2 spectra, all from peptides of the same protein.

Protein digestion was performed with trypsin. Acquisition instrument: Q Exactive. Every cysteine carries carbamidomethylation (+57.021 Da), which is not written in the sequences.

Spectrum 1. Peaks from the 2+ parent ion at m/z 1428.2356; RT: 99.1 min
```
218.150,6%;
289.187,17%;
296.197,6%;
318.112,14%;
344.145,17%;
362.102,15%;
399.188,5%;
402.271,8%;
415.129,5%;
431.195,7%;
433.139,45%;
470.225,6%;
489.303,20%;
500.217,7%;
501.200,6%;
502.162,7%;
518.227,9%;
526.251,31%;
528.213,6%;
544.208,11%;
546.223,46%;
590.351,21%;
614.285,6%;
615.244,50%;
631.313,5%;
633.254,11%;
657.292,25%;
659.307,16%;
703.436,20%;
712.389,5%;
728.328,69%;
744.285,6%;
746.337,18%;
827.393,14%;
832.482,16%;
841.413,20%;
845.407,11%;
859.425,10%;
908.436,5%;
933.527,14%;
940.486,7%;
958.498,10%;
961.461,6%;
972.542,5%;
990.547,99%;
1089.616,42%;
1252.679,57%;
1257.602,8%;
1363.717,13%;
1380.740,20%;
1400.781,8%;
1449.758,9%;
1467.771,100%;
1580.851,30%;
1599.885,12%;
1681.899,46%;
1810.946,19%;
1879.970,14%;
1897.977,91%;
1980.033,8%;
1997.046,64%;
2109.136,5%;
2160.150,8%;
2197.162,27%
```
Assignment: IDDMALSIVSETISQYVGTELTSLAAK (very strong, 99%)
Peak assignments: y14 = 1467.771, y10 = 990.547, y18 = 1897.977, b7-H2O = 728.328, y19 = 1997.046, y12 = 1252.679, y16 = 1681.899, b5 = 546.223, internal-DDMA = 433.139, y11 = 1089.616, y15 = 1580.851, y21 = 2197.162, y6 = 590.351, y7 = 703.436, b8-H2O = 841.413, y5 = 489.303, y13 = 1380.740, y17 = 1810.946, b7 = 746.337, y3 = 289.187, b3 = 344.145, b6 = 659.307, y8 = 832.482, internal-DDM = 362.102, internal-DMA = 318.112, y9 = 933.527, y18-H2O = 1879.970, y13-NH3 = 1363.717, b8 = 859.425, b9 = 958.498, a5 = 518.227, y14-H2O = 1449.758, y19-NH3 = 1980.033, b12-H2O = 1257.602, y4 = 402.271, b9-H2O = 940.486, internal-DMAL = 431.195, y2 = 218.150, b5-H2O = 528.213, y10-H2O = 972.542, a6 = 631.313

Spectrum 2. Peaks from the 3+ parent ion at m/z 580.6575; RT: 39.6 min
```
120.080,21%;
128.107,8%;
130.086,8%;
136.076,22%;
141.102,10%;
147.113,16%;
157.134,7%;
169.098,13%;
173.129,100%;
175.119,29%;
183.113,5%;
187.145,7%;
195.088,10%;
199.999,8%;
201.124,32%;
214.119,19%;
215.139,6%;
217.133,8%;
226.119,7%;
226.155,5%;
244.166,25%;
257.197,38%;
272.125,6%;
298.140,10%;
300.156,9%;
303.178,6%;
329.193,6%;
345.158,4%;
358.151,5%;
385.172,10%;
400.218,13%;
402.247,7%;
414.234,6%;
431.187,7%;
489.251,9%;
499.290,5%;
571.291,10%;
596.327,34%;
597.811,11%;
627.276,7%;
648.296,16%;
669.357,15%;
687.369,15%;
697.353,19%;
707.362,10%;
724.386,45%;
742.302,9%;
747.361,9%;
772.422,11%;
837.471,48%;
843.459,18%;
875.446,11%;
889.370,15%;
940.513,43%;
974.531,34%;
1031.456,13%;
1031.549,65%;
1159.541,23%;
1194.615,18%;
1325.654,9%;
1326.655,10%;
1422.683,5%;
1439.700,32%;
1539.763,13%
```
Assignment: GVKDVSTIPAESVNVPK (very strong, 99%)
Peak assignments: y9 = 940.513, a3 = 257.197, y2 = 244.166, y8 = 843.459, y1 = 147.113, b7-H2O = 669.357, b7 = 687.369, b4 = 400.218, y7 = 772.422, y1-NH3 = 130.086, y2-H2O = 226.155, b5 = 499.290
Apparently also in the isolation window: SIVNMYGHLQGHVQR [z=3] - y1 = 175.119, b2 = 201.124, y2 = 303.178, y3 = 402.247, b4 = 414.234, y5 = 596.327, y6 = 724.386, y7 = 837.471, y8 = 974.531, y9 = 1031.549, y10 = 1194.615, y11 = 1325.654, y12 = 1439.700

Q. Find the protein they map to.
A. Flagellar motor switch protein FliN (fliN, A0A0B7H0B5, Treponema phagedenis).

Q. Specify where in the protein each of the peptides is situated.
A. IDDMALSIVSETISQYVGTELTSLAAK (127-153), GVKDVSTIPAESVNVPK (154-170).

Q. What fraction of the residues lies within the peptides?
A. 44 of its 377 residues (12%).